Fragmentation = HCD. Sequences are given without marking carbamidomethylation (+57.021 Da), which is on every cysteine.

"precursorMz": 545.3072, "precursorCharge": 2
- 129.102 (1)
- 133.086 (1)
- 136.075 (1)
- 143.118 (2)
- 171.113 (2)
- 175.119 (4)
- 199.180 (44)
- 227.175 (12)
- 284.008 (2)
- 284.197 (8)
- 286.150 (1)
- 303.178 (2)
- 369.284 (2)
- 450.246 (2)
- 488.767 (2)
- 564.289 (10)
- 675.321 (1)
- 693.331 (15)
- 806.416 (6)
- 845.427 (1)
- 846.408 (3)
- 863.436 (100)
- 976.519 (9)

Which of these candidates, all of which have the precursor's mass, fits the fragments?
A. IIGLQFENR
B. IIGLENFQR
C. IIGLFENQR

Answer: B
For the b and y ions, the match counts are 8 for A, 11 for B and 9 for C.

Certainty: 0.99
Annotated peaks:
- y7, 863.436
- a2, 199.180
- y5, 693.331
- b2, 227.175
- y4, 564.289
- y8, 976.519
- b3, 284.197
- y6, 806.416
- y1, 175.119
- y7-NH3, 846.408
- int. IG, 171.113
- y3, 450.246
- y8++, 488.767
- int. IG-CO, 143.118
- y2, 303.178
- y5-H2O, 675.321
- y7-H2O, 845.427
- y2-NH3, 286.150